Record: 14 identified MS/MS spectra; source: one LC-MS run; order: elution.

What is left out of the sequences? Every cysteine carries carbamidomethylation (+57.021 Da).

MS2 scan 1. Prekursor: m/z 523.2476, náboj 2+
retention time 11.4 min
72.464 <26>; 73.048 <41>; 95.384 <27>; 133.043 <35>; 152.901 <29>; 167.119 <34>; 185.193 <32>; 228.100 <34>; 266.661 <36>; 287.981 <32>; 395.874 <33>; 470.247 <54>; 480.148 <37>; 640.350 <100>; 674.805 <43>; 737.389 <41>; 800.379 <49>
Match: SGTCGIGHTR
Match probability: 0.90
Not ruled out: n/a
Modifications: only the fixed ones
Mass error: +3.4 ppm
Backbone bonds with an ion: 3 of 9
From protein: Glutamine--fructose-6-phosphate aminotransferase [isomerizing] (glmS, B0MBM7)
Residues: 65-74
Species: Anaerostipes caccae
Order not fixed by the main ion series: S1-T3, G5-I6, G7-R10
Peak assignments: immonium C(cam) (133.043); b3-H2O (228.100); y4 (470.247); y6 (640.350); y7 (800.379)

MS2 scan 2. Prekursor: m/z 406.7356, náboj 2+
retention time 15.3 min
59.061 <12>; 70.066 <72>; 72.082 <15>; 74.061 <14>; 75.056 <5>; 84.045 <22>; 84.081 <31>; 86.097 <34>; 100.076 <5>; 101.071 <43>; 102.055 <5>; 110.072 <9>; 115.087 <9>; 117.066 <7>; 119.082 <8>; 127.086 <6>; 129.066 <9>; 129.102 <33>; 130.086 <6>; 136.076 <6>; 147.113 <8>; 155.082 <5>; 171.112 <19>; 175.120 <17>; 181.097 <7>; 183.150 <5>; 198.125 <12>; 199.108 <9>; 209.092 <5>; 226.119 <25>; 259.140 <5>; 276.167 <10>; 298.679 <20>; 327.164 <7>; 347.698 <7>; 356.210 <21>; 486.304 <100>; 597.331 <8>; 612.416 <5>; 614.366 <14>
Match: TPQPITR
Match probability: 0.99
Not ruled out: n/a
Modifications: none
Mass error: +1.8 ppm
Backbone bonds with an ion: 5 of 6
From protein: Pyruvate, phosphate dikinase (ppdK, B0MAG9)
Residues: 287-293
Species: Anaerostipes caccae
Order not fixed by the main ion series: P4-I5
Peak assignments: immonium P (70.066); a1 (74.061); immonium Q-NH3 (84.045); immonium L/I (86.097); immonium Q (101.071); a2 (171.112); y1 (175.120); b2-H2O (181.097); internal PQ-CO (198.125); b2 (199.108); internal PQ (226.119); y2-NH3 (259.140); y2 (276.167); y5-H2O^2+ (298.679); b3 (327.164); y6-NH3^2+ (347.698); y6^2+ (356.210); y4 (486.304); y5-NH3 (597.331); y5 (614.366)

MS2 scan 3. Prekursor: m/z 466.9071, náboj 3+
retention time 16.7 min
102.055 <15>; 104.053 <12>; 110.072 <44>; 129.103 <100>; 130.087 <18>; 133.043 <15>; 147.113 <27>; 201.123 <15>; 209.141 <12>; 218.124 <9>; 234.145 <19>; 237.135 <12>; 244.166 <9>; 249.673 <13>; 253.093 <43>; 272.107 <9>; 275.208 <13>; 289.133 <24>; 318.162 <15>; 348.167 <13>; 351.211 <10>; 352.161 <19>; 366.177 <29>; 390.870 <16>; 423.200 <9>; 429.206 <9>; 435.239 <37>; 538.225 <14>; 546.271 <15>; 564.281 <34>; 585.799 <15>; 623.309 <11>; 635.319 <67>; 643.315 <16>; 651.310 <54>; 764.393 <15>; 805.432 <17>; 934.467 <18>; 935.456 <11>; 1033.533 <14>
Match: IDHVEGLAECKK
Match probability: 0.99
Not ruled out: n/a
Modifications: only the fixed ones
Mass error: +1.5 ppm
Backbone bonds with an ion: 11 of 11
From protein: 4Fe-4S binding domain protein (ANACAC_03651, B0MJ46)
Residues: 425-436
Species: Anaerostipes caccae
Order not fixed by the main ion series: none
Peak assignments: immonium E (102.055); immonium H (110.072); y1-H2O (129.103); y1-NH3 (130.087); immonium C(cam) (133.043); y1 (147.113); a2 (201.123); internal HV-CO (209.141); y3^2+ (218.124); internal HV (237.135); internal DH (253.093); y2 (275.208); internal CK (289.133); y5^2+ (318.162); b3-H2O (348.167); internal DHV (352.161); b3 (366.177); y10^3+ (390.870); internal HVEG (423.200); y3 (435.239); y4-H2O (546.271); y4 (564.281); y10^2+ (585.799); y5 (635.319); y11^2+ (643.315); b6 (651.310); b7 (764.393); y7 (805.432); y8 (934.467); y9 (1033.533)

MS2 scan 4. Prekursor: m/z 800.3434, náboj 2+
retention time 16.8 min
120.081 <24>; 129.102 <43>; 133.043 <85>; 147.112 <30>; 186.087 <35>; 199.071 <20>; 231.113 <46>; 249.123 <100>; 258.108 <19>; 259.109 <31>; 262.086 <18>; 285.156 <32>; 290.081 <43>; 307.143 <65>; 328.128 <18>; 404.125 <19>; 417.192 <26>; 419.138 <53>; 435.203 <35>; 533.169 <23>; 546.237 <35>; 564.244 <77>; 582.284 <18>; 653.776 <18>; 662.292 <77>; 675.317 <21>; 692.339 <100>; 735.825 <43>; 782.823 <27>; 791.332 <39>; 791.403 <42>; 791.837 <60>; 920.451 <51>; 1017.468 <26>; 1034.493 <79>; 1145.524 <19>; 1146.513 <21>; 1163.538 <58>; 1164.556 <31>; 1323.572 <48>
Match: EFCENEVKEQCK
Match probability: 0.99
Not ruled out: n/a
Modifications: only the fixed ones
Mass error: +1.1 ppm
Backbone bonds with an ion: 11 of 11
From protein: Acyl-CoA dehydrogenase, C-terminal domain protein (ANACAC_01346, B0MCQ4)
Residues: 18-29
Species: Anaerostipes caccae
Order not fixed by the main ion series: none
Peak assignments: immonium F (120.081); y1-H2O (129.102); immonium C(cam) (133.043); y1 (147.112); a2 (249.123); internal EQ (258.108); b2-H2O (259.109); internal CE-CO (262.086); internal CE (290.081); y2 (307.143); internal CEN (404.125); y3-H2O (417.192); b3-H2O (419.138); y3 (435.203); internal CENE (533.169); y4-H2O (546.237); y4 (564.244); y10-NH3^2+ (653.776); y10^2+ (662.292); y5-NH3 (675.317); y5 (692.339); y11^2+ (735.825); prec-H2O^2+ (791.332); y6 (791.403); prec-NH3^2+ (791.837); y7 (920.451); y8-NH3 (1017.468); y8 (1034.493); y9-H2O (1145.524); y9-NH3 (1146.513); y9 (1163.538); y10 (1323.572)

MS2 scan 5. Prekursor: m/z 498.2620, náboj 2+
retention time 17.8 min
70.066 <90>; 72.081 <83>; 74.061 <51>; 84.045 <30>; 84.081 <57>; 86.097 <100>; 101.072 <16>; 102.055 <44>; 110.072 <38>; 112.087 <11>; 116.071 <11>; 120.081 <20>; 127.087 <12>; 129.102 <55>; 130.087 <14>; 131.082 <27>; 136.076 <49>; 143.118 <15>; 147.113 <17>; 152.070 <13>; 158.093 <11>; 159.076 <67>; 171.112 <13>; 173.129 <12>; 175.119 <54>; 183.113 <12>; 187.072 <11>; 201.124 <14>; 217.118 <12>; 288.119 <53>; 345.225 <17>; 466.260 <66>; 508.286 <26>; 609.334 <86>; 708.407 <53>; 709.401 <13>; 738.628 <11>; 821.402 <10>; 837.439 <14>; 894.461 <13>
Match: TGEVTYAVR
Match probability: 0.99
Not ruled out: n/a
Modifications: none
Mass error: +1.1 ppm
Backbone bonds with an ion: 7 of 8
Order not fixed by the main ion series: A7-V8
Peak assignments: immonium V (72.081); a1 (74.061); immonium E-H2O (84.045); immonium E (102.055); immonium R-NH3 (112.087); a2 (131.082); immonium Y (136.076); internal AV-CO (143.118); y1-NH3 (158.093); b2 (159.076); internal AV (171.112); internal VT-CO (173.129); y1 (175.119); internal VT-H2O (183.113); internal GE (187.072); internal VT (201.124); b3 (288.119); y3 (345.225); y4 (508.286); y5 (609.334); y6 (708.407); b8 (821.402); y7 (837.439); y8 (894.461)

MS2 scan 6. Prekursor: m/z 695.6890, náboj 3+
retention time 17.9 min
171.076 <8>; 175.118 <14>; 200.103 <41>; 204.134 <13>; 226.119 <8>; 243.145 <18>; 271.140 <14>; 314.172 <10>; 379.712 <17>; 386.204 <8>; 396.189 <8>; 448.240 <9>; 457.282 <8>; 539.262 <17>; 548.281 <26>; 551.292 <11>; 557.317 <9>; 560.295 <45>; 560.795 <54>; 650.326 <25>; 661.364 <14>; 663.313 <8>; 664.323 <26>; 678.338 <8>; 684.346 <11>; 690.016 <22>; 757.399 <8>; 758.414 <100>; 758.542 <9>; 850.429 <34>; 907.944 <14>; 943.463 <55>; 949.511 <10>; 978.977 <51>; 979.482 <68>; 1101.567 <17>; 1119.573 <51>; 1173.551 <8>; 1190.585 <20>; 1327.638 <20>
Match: KAADGEYRDIAHPINSATR
Match probability: 0.99
Not ruled out: n/a
Modifications: none
Mass error: +2.5 ppm
Backbone bonds with an ion: 10 of 18
From protein: Putative septation protein SpoVG (spoVG, B0MG59)
Residues: 51-69
Species: Anaerostipes caccae
Order not fixed by the main ion series: G5-E6, Y7-A11, N15-T18
Peak assignments: y1 (175.118); y7^2+ (379.712); b4 (386.204); y8^2+ (448.240); y5 (548.281); y6 (661.364); b12^2+ (664.323); prec-NH3^3+ (690.016); y13^2+ (757.399); y7 (758.414); y15^2+ (850.429); y16^2+ (907.944); y17^2+ (943.463); y18^2+ (978.977); y18^2+ isotope (979.482); b11-NH3 (1173.551); b11 (1190.585); b12 (1327.638)

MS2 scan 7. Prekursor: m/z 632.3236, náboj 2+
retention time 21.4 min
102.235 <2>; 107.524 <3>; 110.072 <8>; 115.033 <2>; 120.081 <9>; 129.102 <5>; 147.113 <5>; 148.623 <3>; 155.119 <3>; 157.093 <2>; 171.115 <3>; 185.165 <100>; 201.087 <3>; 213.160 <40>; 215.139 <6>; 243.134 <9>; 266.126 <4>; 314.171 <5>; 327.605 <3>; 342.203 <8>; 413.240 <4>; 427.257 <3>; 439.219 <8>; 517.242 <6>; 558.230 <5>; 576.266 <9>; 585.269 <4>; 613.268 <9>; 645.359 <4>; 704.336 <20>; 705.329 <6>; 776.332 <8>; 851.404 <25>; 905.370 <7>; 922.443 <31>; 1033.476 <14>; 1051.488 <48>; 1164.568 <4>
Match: VIEAFAGHYEK
Match probability: 0.99
Not ruled out: n/a
Modifications: none
Mass error: +2.5 ppm
Backbone bonds with an ion: 7 of 10
From protein: Uncharacterized protein (ANACAC_01344, B0MCQ2)
Residues: 249-259
Species: Anaerostipes caccae
Order not fixed by the main ion series: A6-H8, Y9-E10
Peak assignments: immonium H (110.072); immonium F (120.081); y1-H2O (129.102); y1 (147.113); a2 (185.165); internal EA (201.087); b2 (213.160); internal IE-CO (215.139); internal IE (243.134); internal AGH (266.126); internal IEA (314.171); b3 (342.203); b4 (413.240); y3 (439.219); y9-H2O^2+ (517.242); y6 (704.336); y7 (851.404); y8 (922.443); y9-H2O (1033.476); y9 (1051.488); y10 (1164.568)

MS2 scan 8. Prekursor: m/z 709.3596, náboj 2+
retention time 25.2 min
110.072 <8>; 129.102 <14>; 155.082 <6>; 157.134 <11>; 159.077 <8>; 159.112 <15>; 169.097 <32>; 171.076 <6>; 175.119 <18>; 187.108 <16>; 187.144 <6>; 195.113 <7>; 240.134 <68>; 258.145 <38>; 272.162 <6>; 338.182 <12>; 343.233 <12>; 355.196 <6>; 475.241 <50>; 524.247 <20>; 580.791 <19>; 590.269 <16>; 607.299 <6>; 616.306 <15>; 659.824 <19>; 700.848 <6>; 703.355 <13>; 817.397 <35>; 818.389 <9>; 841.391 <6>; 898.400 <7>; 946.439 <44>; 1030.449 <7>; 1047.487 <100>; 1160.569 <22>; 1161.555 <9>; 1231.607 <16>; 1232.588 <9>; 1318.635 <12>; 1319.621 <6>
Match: VSALTENLDHYR
Match probability: 0.99
Not ruled out: n/a
Modifications: none
Mass error: +3.5 ppm
Backbone bonds with an ion: 11 of 11
From protein: DivIVA domain protein (ANACAC_00303, B0M9T0)
Residues: 50-61
Species: Anaerostipes caccae
Order not fixed by the main ion series: none
Peak assignments: immonium H (110.072); internal SA (159.077); a2 (159.112); b2-H2O (169.097); y1 (175.119); b2 (187.108); b3-H2O (240.134); b3 (258.145); internal SAL (272.162); y2 (338.182); y3 (475.241); y8^2+ (524.247); y9^2+ (580.791); y4 (590.269); y10-H2O^2+ (607.299); y10^2+ (616.306); y11^2+ (659.824); prec-NH3^2+ (700.848); y5 (703.355); y6 (817.397); y7 (946.439); y8 (1047.487); y9 (1160.569); y10 (1231.607); y11 (1318.635)

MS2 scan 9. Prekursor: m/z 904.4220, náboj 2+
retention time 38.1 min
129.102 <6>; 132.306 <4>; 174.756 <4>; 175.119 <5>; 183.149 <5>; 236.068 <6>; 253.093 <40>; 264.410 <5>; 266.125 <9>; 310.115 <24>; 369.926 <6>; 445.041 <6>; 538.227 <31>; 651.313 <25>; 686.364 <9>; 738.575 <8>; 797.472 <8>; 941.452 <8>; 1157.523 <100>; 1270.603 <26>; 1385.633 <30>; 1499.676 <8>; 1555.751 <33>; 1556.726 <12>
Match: DHGIDLPFSAENSYSR
Match probability: 0.90
Not ruled out: n/a
Modifications: none
Mass error: +6.7 ppm
Backbone bonds with an ion: 6 of 15
From protein: Argininosuccinate synthase (argG, B0MCF7)
Residues: 164-179
Species: Anaerostipes caccae
Order not fixed by the main ion series: D1-H2, P7-S15
Peak assignments: y1 (175.119); b2 (253.093); b3 (310.115); b5 (538.227); b6 (651.313); y10 (1157.523); y11 (1270.603); y12 (1385.633); y14 (1555.751)

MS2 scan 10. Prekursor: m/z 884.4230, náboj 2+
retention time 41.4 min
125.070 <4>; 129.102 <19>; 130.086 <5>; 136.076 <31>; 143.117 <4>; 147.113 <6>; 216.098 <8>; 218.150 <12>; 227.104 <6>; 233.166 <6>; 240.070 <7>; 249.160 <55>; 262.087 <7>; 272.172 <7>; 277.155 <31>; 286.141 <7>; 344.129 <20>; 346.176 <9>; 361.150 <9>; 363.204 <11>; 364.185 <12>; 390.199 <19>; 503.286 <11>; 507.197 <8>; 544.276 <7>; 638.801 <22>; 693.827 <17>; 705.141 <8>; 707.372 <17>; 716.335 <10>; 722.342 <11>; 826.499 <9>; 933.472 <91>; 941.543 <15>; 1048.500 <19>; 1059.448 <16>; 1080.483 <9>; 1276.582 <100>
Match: LYSQPMDPEGFIGDAK
Match probability: 0.99
Not ruled out: n/a
Modifications: none
Mass error: +7.3 ppm
Backbone bonds with an ion: 10 of 15
From protein: Flavin reductase like domain-containing protein (ANACAC_01354, B0MCR2)
Residues: 156-171
Species: Anaerostipes caccae
Order not fixed by the main ion series: L1-Y2, P5-M6, P8-E9, G10-F11, G13-D14
Peak assignments: y1-H2O (129.102); y1-NH3 (130.086); immonium Y (136.076); y1 (147.113); internal SQ (216.098); y2 (218.150); internal PE (227.104); a2 (249.160); b2 (277.155); internal IGD (286.141); internal PMD (344.129); b3-H2O (346.176); b3 (364.185); y4 (390.199); y5 (503.286); internal PEGFI (544.276); y12^2+ (638.801); y13-H2O^2+ (693.827); y7 (707.372); y9 (933.472); y10 (1048.500); y12 (1276.582)

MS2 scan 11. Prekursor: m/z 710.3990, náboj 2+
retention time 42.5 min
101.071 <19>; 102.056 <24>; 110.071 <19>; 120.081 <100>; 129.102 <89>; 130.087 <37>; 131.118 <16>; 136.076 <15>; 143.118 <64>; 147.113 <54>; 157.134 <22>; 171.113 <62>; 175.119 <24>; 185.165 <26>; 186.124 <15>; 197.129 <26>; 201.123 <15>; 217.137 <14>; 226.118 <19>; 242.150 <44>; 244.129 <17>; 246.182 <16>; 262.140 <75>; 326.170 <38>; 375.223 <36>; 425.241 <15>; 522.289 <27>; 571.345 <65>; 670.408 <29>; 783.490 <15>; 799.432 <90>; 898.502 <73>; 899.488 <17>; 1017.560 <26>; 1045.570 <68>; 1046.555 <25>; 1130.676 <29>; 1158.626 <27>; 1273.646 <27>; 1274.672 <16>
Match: RLSEAIEVFIDK
Match probability: 0.90
Not ruled out: n/a
Modifications: none
Mass error: +4.6 ppm
Backbone bonds with an ion: 5 of 11
From protein: Phosphoenolpyruvate-protein phosphotransferase (ptsP, B0MJA7)
Residues: 40-51
Species: Anaerostipes caccae
Order not fixed by the main ion series: R1-E7
Peak assignments: immonium E (102.056); immonium F (120.081); y1-H2O (129.102); y1-NH3 (130.087); y1 (147.113); internal LS (201.123); y2-H2O (244.129); y2 (262.140); y3 (375.223); y4 (522.289); b7 (799.432); b8 (898.502); b9 (1045.570); y9-NH3 (1046.555)

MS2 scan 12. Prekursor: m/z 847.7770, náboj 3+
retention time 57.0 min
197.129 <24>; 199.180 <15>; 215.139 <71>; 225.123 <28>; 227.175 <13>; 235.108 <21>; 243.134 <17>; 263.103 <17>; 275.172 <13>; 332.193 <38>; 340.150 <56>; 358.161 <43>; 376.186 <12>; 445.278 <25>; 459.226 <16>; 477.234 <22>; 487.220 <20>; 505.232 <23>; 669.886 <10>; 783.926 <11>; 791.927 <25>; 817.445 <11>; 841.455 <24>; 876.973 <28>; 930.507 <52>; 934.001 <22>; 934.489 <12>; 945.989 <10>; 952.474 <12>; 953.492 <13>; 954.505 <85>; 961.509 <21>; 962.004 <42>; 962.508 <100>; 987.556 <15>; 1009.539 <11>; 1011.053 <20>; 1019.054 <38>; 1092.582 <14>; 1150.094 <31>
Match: EIDFLGNAVNNPERPM(ox)VAILGGAK
Match probability: 0.90
Not ruled out: n/a
Modifications: oxidation on M16
Mass error: +1.4 ppm
Backbone bonds with an ion: 11 of 23
From protein: Phosphoglycerate kinase (pgk, B0MGD2)
Residues: 178-201
Species: Anaerostipes caccae
Order not fixed by the main ion series: E1-I2, N10-I19, G22-K24
Peak assignments: internal IL-CO (199.180); a2 (215.139); b2-H2O (225.123); internal IL (227.175); internal DF-CO (235.108); b2 (243.134); internal DF (263.103); y3 (275.172); y4 (332.193); b3-H2O (340.150); b3 (358.161); internal IDF (376.186); y5 (445.278); a4 (477.234); b4-H2O (487.220); b4 (505.232); y15^2+ (791.927); y16^2+ (841.455); y17^2+ (876.973); y19-CH4SO^2+ (930.507); y18^2+ (934.001); y19-H2O^2+ (953.492); y19^2+ (962.508); y20^2+ (1019.054); y21^2+ (1092.582); y22^2+ (1150.094)

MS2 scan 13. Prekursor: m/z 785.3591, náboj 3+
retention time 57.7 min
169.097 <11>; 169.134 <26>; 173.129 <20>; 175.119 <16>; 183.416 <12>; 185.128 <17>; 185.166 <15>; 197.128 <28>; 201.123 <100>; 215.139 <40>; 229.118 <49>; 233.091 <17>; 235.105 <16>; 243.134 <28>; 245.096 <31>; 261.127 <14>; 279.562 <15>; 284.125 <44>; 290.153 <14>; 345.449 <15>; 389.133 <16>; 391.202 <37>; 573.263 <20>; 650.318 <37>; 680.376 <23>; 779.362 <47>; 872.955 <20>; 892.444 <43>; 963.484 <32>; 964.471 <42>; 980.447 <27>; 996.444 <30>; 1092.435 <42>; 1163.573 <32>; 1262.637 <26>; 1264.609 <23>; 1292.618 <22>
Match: DICTDCDLVVEAAIENM(ox)EIK
Match probability: 0.90
Not ruled out: n/a
Modifications: oxidation on M17
Mass error: +2.9 ppm
Backbone bonds with an ion: 7 of 19
From protein: 3-hydroxybutyryl-CoA dehydrogenase (ANACAC_00254, B0M9N2)
Residues: 75-94
Species: Anaerostipes caccae
Order not fixed by the main ion series: D1-I2, C3-V9, E11-A12, N16-K20
Peak assignments: a2 (201.123); b2 (229.118); y5 (650.318); y6 (779.362); y7 (892.444); y8 (963.484); b9 (1092.435); y10 (1163.573); y11 (1262.637)

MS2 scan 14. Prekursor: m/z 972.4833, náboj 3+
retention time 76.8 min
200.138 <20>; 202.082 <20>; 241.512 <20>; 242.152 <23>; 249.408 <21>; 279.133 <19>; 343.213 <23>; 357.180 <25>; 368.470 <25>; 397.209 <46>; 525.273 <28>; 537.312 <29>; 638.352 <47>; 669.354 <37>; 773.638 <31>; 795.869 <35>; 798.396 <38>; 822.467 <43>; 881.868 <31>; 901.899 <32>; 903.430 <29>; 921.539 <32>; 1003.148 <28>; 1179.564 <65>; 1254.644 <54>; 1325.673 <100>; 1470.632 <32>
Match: NSSPLVATSTEDGAFIASDMVALLQYSK
Match probability: 0.90
Not ruled out: n/a
Modifications: none
Mass error: +0.4 ppm
Backbone bonds with an ion: 9 of 27
From protein: Glutamine--fructose-6-phosphate aminotransferase [isomerizing] (glmS, B0MBM7)
Residues: 173-200
Species: Anaerostipes caccae
Order not fixed by the main ion series: N1-S2, S3-A7, T8-I16, S18-M20, A22-L23, Y26-K28
Peak assignments: b2 (202.082); internal LQ (242.152); y3 (397.209); y4 (525.273); y5 (638.352); b7 (669.354); y7 (822.467); y8 (921.539); y11 (1254.644); y12 (1325.673)

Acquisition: Species listed for the study: Anaerostipes caccae and Pseudoramibacter alactolyticus. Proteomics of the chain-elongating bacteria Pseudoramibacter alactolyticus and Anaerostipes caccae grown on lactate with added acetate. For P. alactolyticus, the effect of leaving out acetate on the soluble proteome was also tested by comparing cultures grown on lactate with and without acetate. Conditions of this sample: material: cells; time: mid-exponential phase. The protein sample was treated with trypsin for digestion. These are HCD spectra acquired on Q Exactive.